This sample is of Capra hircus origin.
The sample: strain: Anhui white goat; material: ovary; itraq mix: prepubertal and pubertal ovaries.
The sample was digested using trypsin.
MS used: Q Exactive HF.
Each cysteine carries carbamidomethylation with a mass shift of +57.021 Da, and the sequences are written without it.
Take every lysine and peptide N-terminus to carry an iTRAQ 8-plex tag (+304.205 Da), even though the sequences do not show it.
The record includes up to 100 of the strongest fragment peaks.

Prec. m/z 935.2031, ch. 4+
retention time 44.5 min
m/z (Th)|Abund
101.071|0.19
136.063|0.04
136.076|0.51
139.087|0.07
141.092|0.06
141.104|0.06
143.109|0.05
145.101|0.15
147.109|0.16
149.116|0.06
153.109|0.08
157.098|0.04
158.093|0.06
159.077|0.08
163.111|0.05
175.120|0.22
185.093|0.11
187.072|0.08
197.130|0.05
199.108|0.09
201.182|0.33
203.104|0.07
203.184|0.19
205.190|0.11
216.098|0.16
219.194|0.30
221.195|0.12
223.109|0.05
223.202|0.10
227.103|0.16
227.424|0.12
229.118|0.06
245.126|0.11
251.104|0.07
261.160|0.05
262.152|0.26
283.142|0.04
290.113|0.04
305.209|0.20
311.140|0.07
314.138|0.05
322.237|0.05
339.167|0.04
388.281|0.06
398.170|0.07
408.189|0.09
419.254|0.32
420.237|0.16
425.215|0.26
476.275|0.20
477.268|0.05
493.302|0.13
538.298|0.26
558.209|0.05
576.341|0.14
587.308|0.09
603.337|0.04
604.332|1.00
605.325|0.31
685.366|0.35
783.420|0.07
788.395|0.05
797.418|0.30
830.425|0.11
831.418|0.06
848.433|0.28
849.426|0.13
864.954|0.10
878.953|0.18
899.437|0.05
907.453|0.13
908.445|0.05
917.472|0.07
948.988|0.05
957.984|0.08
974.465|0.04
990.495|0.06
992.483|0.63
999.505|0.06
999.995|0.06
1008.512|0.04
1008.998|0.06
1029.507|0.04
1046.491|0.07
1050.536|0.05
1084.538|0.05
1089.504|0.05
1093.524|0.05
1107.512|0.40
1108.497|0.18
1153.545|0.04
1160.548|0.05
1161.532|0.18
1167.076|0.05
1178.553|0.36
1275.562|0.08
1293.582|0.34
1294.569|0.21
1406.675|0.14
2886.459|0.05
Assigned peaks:
y1	175.120
y2	262.152
y3	425.215
y4	538.298
y5	685.366
y6	848.433
y8	992.483
y9	1107.512
y10	1178.553
y11	1293.582
y12	1406.675
b1	419.254
b2	476.275
b3	604.332
b5	830.425
b6	917.472
b7	1046.491
b8	1161.532
b9++	797.418
b10++	878.953
b11++	907.453
b12++	957.984
b13++	1008.512
y1-NH3	158.093
y2-NH3	245.126
y3-NH3	408.189
y6-NH3	831.418
y8-H2O	974.465
y9-H2O	1089.504
y10-H2O	1160.548
y11-H2O	1275.562
b3-NH3	587.308
b6-H2O	899.437
b12-H2O++	948.988
b13-H2O++	999.505
b13-NH3++	999.995
b14-NH3++	1050.536
b15-H2O++	1093.524
a3	576.341
internal GT	159.077
internal TT-H2O	185.093
internal DA	187.072
internal PE-CO	199.108
internal TT	203.104
internal SQ	216.098
internal SY-CO	223.109
internal PE	227.103
internal LD	229.118
internal SY	251.104
internal FL	261.160
internal GQP	283.142
internal YF	311.140
internal SYF	398.170
immonium Q	101.071
immonium Y	136.076
Candidates, best first:
- NGQPESEDKYGTTTSQLDADGSYFLYSR, very high
Mass error: -3.2 ppm; Cleavages seen: 23 of 27; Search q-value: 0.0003; Measured neutral mass: 3736.783 Da; Order not fixed by the main ion series: P4-E5, T14-Q16, G21-S22